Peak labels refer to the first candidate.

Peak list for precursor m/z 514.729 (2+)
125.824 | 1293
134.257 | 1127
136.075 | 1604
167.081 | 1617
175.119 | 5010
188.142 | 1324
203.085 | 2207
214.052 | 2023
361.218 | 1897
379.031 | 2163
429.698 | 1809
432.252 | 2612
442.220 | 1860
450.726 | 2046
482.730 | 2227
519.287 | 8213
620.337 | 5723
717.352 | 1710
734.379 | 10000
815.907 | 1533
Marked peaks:
175.119  y1 +R
361.218  y3 +SV
432.252  y4 +A
519.287  y5 +S
620.337  y6 +T
734.379  y7 +N
717.352  y7-NH3
482.730  prec-CH4SO^2
First choice: M(+15.99)M(+15.99)NTSASVR (99%)
Chemical formula: C38H69N13O16S2
Calculated monoisotopic mass: 1027.4427 Da
Matched intensity: 64%
Bond coverage: 6 of 8
Species: Clostridioides difficile

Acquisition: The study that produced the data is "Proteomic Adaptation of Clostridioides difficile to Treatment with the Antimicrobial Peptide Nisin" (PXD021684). The sample comes from Clostridioides difficile 630. Recorded for this sample: strain: 630Δerm; genotype: wild type; material: cells; medium: brain heart infusion; treatment: none (control, before nisin); time: 0 min; extract: membrane fraction; method: Q Exactive, top10 DDA. Proteins were digested with trypsin. Method used for fragmentation: HCD.